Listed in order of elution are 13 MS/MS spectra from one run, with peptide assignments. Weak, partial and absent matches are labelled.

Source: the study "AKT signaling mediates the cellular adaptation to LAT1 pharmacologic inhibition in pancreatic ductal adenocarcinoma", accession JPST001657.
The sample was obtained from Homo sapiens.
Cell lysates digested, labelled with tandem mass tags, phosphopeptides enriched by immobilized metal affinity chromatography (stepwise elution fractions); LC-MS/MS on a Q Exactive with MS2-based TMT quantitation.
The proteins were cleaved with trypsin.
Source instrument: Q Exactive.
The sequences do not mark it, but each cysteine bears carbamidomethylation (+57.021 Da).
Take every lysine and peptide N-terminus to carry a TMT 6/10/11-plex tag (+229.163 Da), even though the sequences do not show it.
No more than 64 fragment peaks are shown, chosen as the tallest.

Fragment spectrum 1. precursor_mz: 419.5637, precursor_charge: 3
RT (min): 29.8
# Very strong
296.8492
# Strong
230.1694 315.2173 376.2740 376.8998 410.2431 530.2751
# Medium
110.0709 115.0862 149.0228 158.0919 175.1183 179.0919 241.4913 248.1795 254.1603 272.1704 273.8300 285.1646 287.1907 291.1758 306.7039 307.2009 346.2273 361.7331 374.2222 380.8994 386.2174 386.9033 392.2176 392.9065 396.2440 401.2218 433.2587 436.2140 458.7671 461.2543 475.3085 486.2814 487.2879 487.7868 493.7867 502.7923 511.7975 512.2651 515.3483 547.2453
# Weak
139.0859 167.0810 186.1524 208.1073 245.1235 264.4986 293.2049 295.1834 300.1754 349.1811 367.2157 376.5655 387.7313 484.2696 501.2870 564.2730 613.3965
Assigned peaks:
| m/z | ion |
|---|---|
| 376.2740 | y1 |
| 315.2173 | y3^2+ |
| 287.1907 | b1 |
| 374.2222 | b2 |
| 461.2543 | b3 |
| 515.3483 | y2-NH3 |
| 306.7039 | y3-NH3^2+ |
| 530.2751 | b4-H3PO4 |
| 392.2176 | b6-H3PO4^2+ |
| 346.2273 | a2 |
| 433.2587 | a3 |
| 386.9033 | precursor-H3PO4^3+ |
| 230.1694 | cleaved tag |
Likeliest peptide: GSSS[Phospho]PRK
How sure: fairly confident, 90%

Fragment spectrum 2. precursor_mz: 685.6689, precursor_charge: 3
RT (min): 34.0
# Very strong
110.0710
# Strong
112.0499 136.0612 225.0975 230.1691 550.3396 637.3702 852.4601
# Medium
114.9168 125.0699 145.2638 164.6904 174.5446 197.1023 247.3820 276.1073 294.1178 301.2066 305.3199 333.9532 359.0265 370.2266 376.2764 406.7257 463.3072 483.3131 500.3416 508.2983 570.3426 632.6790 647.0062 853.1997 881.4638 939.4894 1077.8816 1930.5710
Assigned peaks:
| m/z | ion |
|---|---|
| 376.2764 | y1 |
| 463.3072 | y2 |
| 550.3396 | y3 |
| 637.3702 | y4 |
| 852.4601 | y6 |
| 939.4894 | y7 |
| 301.2066 | b1 |
| 370.2266 | b2-H3PO4 |
| 483.3131 | b3-H3PO4 |
| 570.3426 | b4-H3PO4 |
| 881.4638 | b7-H3PO4 |
| 197.1023 | internal SH-CO |
| 225.0975 | internal SH |
| 110.0710 | imm. H |
| 230.1691 | cleaved tag |
Likeliest peptide: AS[Phospho]LSHSSHSSQSSSK
How sure: fairly confident, 90%

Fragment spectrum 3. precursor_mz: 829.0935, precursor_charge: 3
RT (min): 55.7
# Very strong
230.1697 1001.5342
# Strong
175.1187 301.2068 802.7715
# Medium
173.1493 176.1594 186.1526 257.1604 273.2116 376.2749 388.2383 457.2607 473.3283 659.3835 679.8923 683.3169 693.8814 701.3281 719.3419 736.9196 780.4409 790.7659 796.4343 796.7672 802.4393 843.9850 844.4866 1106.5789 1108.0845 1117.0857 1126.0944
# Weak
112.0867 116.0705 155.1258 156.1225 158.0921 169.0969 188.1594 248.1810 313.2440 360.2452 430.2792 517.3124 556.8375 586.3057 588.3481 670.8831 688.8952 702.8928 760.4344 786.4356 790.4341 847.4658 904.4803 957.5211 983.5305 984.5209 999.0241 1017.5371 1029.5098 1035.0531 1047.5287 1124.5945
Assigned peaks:
| m/z | ion |
|---|---|
| 175.1187 | y1 |
| 430.2792 | y4 |
| 517.3124 | y5 |
| 588.3481 | y6 |
| 659.3835 | y7 |
| 760.4344 | y8 |
| 847.4658 | y9 |
| 904.4803 | y10 |
| 1001.5342 | y11 |
| 679.8923 | y12^2+ |
| 736.9196 | y13^2+ |
| 843.9850 | y15^2+ |
| 301.2068 | b1 |
| 388.2383 | b2 |
| 158.0921 | y1-NH3 |
| 257.1604 | y2-NH3 |
| 983.5305 | y11-H2O |
| 984.5209 | y11-NH3 |
| 670.8831 | y12-H2O^2+ |
| 957.5211 | y17-NH3^2+ |
| 457.2607 | b3-H3PO4 |
| 586.3057 | b4-H3PO4 |
| 701.3281 | b5-H3PO4 |
| 1029.5098 | b8-H3PO4 |
| 693.8814 | b9-H3PO4^2+ |
| 273.2116 | a1 |
| 360.2452 | a2 |
| 796.4343 | precursor-H3PO4^3+ |
| 112.0867 | imm. R-NH3 |
| 230.1697 | cleaved tag |
| 796.7672 | precursor-H3PO4^3+ 13C |
| 844.4866 | y15^2+ 13C |
Likeliest peptide: ASS[Phospho]EDTLNKPGSTAASGVVR
How sure: leaning, 75%
Lower-ranked matches: ASSEDT[Phospho]LNKPGSTAASGVVR (doubtful, 20%)

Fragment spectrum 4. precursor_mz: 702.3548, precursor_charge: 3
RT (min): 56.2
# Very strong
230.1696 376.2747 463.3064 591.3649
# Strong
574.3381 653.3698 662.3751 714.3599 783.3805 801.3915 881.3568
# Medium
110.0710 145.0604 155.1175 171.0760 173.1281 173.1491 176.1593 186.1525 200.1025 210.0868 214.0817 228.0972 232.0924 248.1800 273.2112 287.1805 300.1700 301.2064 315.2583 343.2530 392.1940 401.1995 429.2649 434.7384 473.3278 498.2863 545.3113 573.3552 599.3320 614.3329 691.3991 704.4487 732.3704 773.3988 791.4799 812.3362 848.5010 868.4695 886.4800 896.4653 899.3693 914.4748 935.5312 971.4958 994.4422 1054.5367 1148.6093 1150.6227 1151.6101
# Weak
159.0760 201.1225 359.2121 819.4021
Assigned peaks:
| m/z | ion |
|---|---|
| 376.2747 | y1 |
| 463.3064 | y2 |
| 591.3649 | y3 |
| 704.4487 | y4 |
| 791.4799 | y5 |
| 848.5010 | y6 |
| 935.5312 | y7 |
| 301.2064 | b1 |
| 429.2649 | b2 |
| 812.3362 | b5 |
| 899.3693 | b6 |
| 573.3552 | y3-H2O |
| 574.3381 | y3-NH3 |
| 287.1805 | y3-H2O^2+ |
| 498.2863 | b3-H3PO4 |
| 599.3320 | b4-H3PO4 |
| 714.3599 | b5-H3PO4 |
| 801.3915 | b6-H3PO4 |
| 881.3568 | b6-H2O |
| 914.4748 | b7-H3PO4 |
| 994.4422 | b7-H2O |
| 971.4958 | b8-H3PO4 |
| 273.2112 | a1 |
| 145.0604 | internal SG |
| 159.0760 | internal GT |
| 173.1281 | internal SL-CO |
| 201.1225 | internal SL |
| 214.0817 | internal SGS-H2O |
| 232.0924 | internal SGS |
| 230.1696 | cleaved tag |
Likeliest peptide: AQS[Phospho]TDSLGTSGSLQSK
How sure: fairly confident, 90%
Lower-ranked matches: AQST[Phospho]DSLGTSGSLQSK (doubtful, 10%)

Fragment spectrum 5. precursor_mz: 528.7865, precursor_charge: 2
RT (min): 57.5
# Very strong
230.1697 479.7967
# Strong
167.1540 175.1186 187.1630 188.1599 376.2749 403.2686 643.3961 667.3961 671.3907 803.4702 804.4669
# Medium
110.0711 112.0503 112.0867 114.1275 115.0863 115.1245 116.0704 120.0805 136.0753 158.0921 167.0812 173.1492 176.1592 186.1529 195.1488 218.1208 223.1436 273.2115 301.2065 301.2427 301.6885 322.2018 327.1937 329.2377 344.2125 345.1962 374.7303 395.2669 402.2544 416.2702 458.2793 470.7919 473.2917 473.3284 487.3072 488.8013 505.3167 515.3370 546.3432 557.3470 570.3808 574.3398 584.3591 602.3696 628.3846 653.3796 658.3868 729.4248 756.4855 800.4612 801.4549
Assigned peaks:
| m/z | ion |
|---|---|
| 175.1186 | y1 |
| 301.2065 | b1 |
| 402.2544 | b2 |
| 515.3370 | b3 |
| 602.3696 | b4 |
| 158.0921 | y1-NH3 |
| 658.3868 | y6-H3PO4 |
| 584.3591 | b4-H2O |
| 671.3907 | b5-H3PO4 |
| 273.2115 | a1 |
| 479.7967 | precursor-H3PO4^2+ |
| 112.0867 | imm. R-NH3 |
| 230.1697 | cleaved tag |
Likeliest peptide: ATLSS[Phospho]IR
How sure: fairly confident, 90%
Lower-ranked matches: ATLS[Phospho]SIR (doubtful, 10%)

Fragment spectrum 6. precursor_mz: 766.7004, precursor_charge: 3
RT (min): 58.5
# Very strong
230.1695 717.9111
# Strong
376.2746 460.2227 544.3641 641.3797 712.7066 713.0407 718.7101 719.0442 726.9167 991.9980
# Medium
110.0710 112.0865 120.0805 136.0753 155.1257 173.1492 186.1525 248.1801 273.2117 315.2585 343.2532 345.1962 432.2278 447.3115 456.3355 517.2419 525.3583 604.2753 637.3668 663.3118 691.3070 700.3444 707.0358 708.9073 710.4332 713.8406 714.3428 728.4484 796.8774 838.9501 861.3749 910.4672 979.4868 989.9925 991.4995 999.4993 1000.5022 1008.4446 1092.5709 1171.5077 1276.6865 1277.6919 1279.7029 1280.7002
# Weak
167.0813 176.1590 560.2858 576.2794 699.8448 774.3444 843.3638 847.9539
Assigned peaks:
| m/z | ion |
|---|---|
| 376.2746 | y1 |
| 447.3115 | y2 |
| 544.3641 | y3 |
| 728.4484 | y5 |
| 345.1962 | b1 |
| 460.2227 | b2 |
| 517.2419 | b3 |
| 604.2753 | b4 |
| 691.3070 | b5 |
| 710.4332 | y5-H2O |
| 774.3444 | b6-CH4SO |
| 432.2278 | a2 |
| 576.2794 | a4 |
| 663.3118 | a5 |
| 112.0865 | imm. R-NH3 |
| 120.0805 | imm. F |
| 136.0753 | imm. Y |
| 230.1695 | cleaved tag |
Likeliest peptide: DDGSSM[Oxidation]S[Phospho]FYVRPSPAK
How sure: tentative, 55%
Lower-ranked matches: DDGSSM[Oxidation]SFY[Phospho]VRPSPAK (doubtful, 25%); DDGSSM[Oxidation]SFYVRPS[Phospho]PAK (doubtful, 10%); DDGSS[Phospho]M[Oxidation]SFYVRPSPAK (doubtful, 5%)

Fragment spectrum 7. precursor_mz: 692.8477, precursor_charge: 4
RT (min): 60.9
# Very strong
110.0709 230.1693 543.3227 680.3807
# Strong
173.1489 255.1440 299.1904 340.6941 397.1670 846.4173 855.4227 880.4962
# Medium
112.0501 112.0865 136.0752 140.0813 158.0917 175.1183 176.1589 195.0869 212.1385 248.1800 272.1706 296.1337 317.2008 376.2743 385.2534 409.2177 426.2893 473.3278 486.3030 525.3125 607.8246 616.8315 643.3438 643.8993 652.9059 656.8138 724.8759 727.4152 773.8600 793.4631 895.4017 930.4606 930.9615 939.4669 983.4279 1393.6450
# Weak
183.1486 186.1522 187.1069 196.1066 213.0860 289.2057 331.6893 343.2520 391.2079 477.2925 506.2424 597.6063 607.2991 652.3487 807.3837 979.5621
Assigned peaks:
| m/z | ion |
|---|---|
| 175.1183 | y1 |
| 272.1706 | y2 |
| 385.2534 | y3 |
| 486.3030 | y4 |
| 543.3227 | y5 |
| 680.3807 | y6 |
| 340.6941 | y6^2+ |
| 793.4631 | y7 |
| 880.4962 | y8 |
| 979.5621 | y9 |
| 397.1670 | b1 |
| 607.2991 | b3 |
| 807.3837 | b5 |
| 656.8138 | b9^2+ |
| 773.8600 | b11^2+ |
| 895.4017 | b13^2+ |
| 158.0917 | y1-NH3 |
| 255.1440 | y2-NH3 |
| 525.3125 | y5-H2O |
| 331.6893 | y6-H2O^2+ |
| 607.8246 | b9-H3PO4^2+ |
| 643.3438 | b10-H3PO4^2+ |
| 724.8759 | b11-H3PO4^2+ |
| 846.4173 | b13-H3PO4^2+ |
| 939.4669 | b15-H3PO4^2+ |
| 187.1069 | internal VS |
| 195.0869 | internal HG |
| 213.0860 | internal PD |
| 296.1337 | internal HGT |
| 409.2177 | internal IHGT |
| 506.2424 | internal HRPD |
| 110.0709 | imm. H |
| 112.0865 | imm. R-NH3 |
| 136.0752 | imm. Y |
| 230.1693 | cleaved tag |
Likeliest peptide: S[Phospho]PLAEHRPDAYQDVSIHGTLPR
How sure: confident, 99%

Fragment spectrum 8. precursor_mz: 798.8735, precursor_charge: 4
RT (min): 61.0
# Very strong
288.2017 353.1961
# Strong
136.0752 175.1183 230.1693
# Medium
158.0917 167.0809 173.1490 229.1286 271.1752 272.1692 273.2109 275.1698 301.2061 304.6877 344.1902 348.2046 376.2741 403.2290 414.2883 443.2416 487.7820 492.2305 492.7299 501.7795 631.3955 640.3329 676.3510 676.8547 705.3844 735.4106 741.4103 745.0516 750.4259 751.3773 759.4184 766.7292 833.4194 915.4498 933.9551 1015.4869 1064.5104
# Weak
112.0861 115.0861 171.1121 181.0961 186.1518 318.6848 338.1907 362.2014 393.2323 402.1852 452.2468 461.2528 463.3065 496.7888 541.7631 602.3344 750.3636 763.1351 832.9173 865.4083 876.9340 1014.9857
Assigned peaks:
| m/z | ion |
|---|---|
| 175.1183 | y1 |
| 288.2017 | y2 |
| 403.2290 | y3 |
| 393.2323 | b1 |
| 275.1698 | b2^2+ |
| 318.6848 | b3^2+ |
| 402.1852 | b4^2+ |
| 158.0917 | y1-NH3 |
| 271.1752 | y2-NH3 |
| 705.3844 | b4-H3PO4 |
| 353.1961 | b4-H3PO4^2+ |
| 452.2468 | b6-H3PO4^2+ |
| 492.2305 | b6-H2O^2+ |
| 501.7795 | b7-H3PO4^2+ |
| 541.7631 | b7-H2O^2+ |
| 640.3329 | b9-H3PO4^2+ |
| 602.3344 | internal DKE |
| 112.0861 | imm. R-NH3 |
| 136.0752 | imm. Y |
| 230.1693 | cleaved tag |
| 492.7299 | b6-H2O^2+ 13C |
Likeliest peptide: YRSS[Phospho]PTVYNSPTDKEDYM[Oxidation]TDLR
How sure: fairly confident, 85%

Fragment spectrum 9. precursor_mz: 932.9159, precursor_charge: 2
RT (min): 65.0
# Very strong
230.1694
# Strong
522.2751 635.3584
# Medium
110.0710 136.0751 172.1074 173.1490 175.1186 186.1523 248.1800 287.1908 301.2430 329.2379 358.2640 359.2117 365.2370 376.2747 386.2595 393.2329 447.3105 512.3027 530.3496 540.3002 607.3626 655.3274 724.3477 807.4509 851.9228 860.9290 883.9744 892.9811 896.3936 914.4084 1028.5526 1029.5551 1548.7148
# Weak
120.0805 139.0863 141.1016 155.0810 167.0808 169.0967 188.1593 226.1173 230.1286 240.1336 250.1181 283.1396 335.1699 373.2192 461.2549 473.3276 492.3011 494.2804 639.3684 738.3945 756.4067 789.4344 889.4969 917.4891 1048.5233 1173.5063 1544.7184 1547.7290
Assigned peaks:
| m/z | ion |
|---|---|
| 376.2747 | y1 |
| 447.3105 | y2 |
| 393.2329 | b1 |
| 540.3002 | b2 |
| 655.3274 | b3 |
| 358.2640 | y1-H2O |
| 530.3496 | y3-CH4SO |
| 807.4509 | y5-CH4SO |
| 724.3477 | b4-H3PO4 |
| 896.3936 | b6-H3PO4 |
| 1173.5063 | b8-H3PO4 |
| 365.2370 | a1 |
| 512.3027 | a2 |
| 120.0805 | imm. F |
| 136.0751 | imm. Y |
| 230.1694 | cleaved tag |
Likeliest peptide: YFDS[Phospho]GDYNM[Oxidation]AK
How sure: fairly confident, 85%
Lower-ranked matches: YFDSGDY[Phospho]NM[Oxidation]AK (doubtful, 10%)

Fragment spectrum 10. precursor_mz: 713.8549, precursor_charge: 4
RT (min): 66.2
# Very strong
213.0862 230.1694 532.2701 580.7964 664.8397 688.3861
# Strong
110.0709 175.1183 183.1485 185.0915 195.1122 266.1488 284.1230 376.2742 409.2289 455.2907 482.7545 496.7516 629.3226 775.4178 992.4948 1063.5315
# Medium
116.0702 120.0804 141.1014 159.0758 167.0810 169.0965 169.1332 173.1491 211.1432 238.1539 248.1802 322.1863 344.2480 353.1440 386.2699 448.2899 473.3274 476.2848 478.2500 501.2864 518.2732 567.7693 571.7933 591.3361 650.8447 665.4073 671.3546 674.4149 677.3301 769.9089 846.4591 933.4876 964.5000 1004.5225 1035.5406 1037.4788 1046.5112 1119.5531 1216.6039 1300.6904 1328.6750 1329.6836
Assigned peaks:
| m/z | ion |
|---|---|
| 175.1183 | y1 |
| 409.2289 | y3 |
| 386.2699 | b1 |
| 992.4948 | b6 |
| 496.7516 | b6^2+ |
| 1063.5315 | b7 |
| 532.2701 | b7^2+ |
| 580.7964 | b8^2+ |
| 629.3226 | b9^2+ |
| 1328.6750 | b10 |
| 664.8397 | b10^2+ |
| 769.9089 | b12^2+ |
| 478.2500 | y4-H3PO4 |
| 591.3361 | y5-H3PO4 |
| 688.3861 | y6-H3PO4 |
| 775.4178 | y7-H3PO4 |
| 846.4591 | y8-H3PO4 |
| 933.4876 | y9-H3PO4 |
| 1004.5225 | y10-H3PO4 |
| 1119.5531 | y11-H3PO4 |
| 1216.6039 | y12-H3PO4 |
| 1329.6836 | y13-H3PO4 |
| 1046.5112 | b7-NH3 |
| 571.7933 | b8-H2O^2+ |
| 964.5000 | a6 |
| 1035.5406 | a7 |
| 141.1014 | internal AP-CO |
| 159.0758 | internal AS |
| 167.0810 | internal SP-H2O |
| 169.0965 | internal AP |
| 183.1485 | internal PL-CO |
| 185.0915 | internal SP |
| 195.1122 | internal PP |
| 211.1432 | internal PL |
| 213.0862 | internal PD |
| 266.1488 | internal APP |
| 284.1230 | internal PDA |
| 476.2848 | internal PPAPL |
| 110.0709 | imm. H |
| 120.0804 | imm. F |
| 230.1694 | cleaved tag |
Likeliest peptide: RDFTNEAPPAPLPDASASPLS[Phospho]PHR
How sure: confident, 99%

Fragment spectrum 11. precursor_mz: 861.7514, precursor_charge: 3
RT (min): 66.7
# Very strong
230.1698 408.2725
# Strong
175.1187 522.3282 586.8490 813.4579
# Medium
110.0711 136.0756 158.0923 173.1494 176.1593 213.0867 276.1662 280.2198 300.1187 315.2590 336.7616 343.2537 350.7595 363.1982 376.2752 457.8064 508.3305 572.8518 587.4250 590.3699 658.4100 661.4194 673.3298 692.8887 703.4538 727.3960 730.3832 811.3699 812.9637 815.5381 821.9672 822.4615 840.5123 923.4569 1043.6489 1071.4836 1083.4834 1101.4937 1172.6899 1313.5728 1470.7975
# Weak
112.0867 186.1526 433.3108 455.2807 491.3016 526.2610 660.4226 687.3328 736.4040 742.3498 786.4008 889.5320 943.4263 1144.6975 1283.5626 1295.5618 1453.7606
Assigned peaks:
| m/z | ion |
|---|---|
| 175.1187 | y1 |
| 276.1662 | y2 |
| 363.1982 | y3 |
| 526.2610 | y4 |
| 673.3298 | y5 |
| 587.4250 | b1 |
| 350.7595 | b2^2+ |
| 815.5381 | b3 |
| 408.2725 | b3^2+ |
| 457.8064 | b4^2+ |
| 1043.6489 | b5 |
| 522.3282 | b5^2+ |
| 1172.6899 | b6 |
| 586.8490 | b6^2+ |
| 692.8887 | b8^2+ |
| 736.4040 | b9^2+ |
| 158.0923 | y1-NH3 |
| 742.3498 | y6-H3PO4 |
| 943.4263 | y8-H3PO4 |
| 1101.4937 | y10-H3PO4 |
| 1313.5728 | y12-H3PO4 |
| 727.3960 | b9-H2O^2+ |
| 1144.6975 | a6 |
| 213.0867 | internal PD |
| 300.1187 | internal PDS |
| 112.0867 | imm. R-NH3 |
| 136.0756 | imm. Y |
| 230.1698 | cleaved tag |
Likeliest peptide: KLDVEEPDSANSS[Phospho]FYSTR
How sure: fairly confident, 90%
Lower-ranked matches: KLDVEEPDSANS[Phospho]SFYSTR (doubtful, 10%)

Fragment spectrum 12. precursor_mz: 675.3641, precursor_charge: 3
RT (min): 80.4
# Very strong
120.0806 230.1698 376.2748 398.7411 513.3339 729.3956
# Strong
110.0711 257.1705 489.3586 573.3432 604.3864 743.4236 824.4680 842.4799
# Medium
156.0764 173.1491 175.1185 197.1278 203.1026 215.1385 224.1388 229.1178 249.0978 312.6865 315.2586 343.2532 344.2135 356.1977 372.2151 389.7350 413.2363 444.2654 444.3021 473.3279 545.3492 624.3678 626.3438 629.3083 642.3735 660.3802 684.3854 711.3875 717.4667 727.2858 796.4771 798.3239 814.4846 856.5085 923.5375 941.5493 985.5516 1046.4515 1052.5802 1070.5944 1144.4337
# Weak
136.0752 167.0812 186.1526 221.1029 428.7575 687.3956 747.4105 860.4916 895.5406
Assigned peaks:
| m/z | ion |
|---|---|
| 376.2748 | y1 |
| 513.3339 | y2 |
| 257.1705 | y2^2+ |
| 642.3735 | y3 |
| 743.4236 | y4 |
| 372.2151 | y4^2+ |
| 856.5085 | y5 |
| 428.7575 | y5^2+ |
| 985.5516 | y6 |
| 343.2532 | b1 |
| 444.3021 | b2 |
| 573.3432 | b3 |
| 660.3802 | b4 |
| 624.3678 | y3-H2O |
| 312.6865 | y3-H2O^2+ |
| 729.3956 | b5-H3PO4 |
| 842.4799 | b6-H3PO4 |
| 941.5493 | b7-H3PO4 |
| 1070.5944 | b8-H3PO4 |
| 315.2586 | a1 |
| 545.3492 | a3 |
| 197.1278 | internal IT-H2O |
| 215.1385 | internal IT |
| 229.1178 | internal VE |
| 110.0711 | imm. H |
| 230.1698 | cleaved tag |
Likeliest peptide: ITESS[Phospho]LVEITEHK
How sure: fairly confident, 95%

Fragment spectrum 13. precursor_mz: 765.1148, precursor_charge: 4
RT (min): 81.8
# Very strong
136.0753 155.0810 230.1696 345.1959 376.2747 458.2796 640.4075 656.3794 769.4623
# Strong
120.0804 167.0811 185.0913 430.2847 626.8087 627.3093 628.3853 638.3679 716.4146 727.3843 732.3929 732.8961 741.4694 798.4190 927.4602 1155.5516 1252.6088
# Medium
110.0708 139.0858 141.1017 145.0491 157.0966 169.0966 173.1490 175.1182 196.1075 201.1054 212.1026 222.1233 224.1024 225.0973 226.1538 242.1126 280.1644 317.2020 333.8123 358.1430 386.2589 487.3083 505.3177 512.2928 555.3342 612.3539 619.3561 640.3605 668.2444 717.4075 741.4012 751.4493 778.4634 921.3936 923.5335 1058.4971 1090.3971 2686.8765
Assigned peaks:
| m/z | ion |
|---|---|
| 175.1182 | y1 |
| 512.2928 | y4 |
| 727.3843 | y6 |
| 798.4190 | y7 |
| 927.4602 | y8 |
| 1058.4971 | y9 |
| 1155.5516 | y10 |
| 1252.6088 | y11 |
| 626.8087 | y11^2+ |
| 345.1959 | b1 |
| 458.2796 | b2 |
| 555.3342 | b3 |
| 656.3794 | b4 |
| 769.4623 | b5 |
| 923.5335 | b7 |
| 638.3679 | b4-H2O |
| 751.4493 | b5-H2O |
| 317.2020 | a1 |
| 430.2847 | a2 |
| 628.3853 | a4 |
| 741.4694 | a5 |
| 358.1430 | internal PME |
| 110.0708 | imm. H |
| 230.1696 | cleaved tag |
| 627.3093 | y11^2+ 13C |
Likeliest peptide: DLPTIPGVTS[Phospho]PSSDEPPMEASQSHLR
How sure: tentative, 60%
Lower-ranked matches: DLPTIPGVT[Phospho]SPSSDEPPMEASQSHLR (doubtful, 15%); DLPTIPGVTSPSS[Phospho]DEPPMEASQSHLR (doubtful, 10%); DLPTIPGVTSPS[Phospho]SDEPPMEASQSHLR (doubtful, 10%)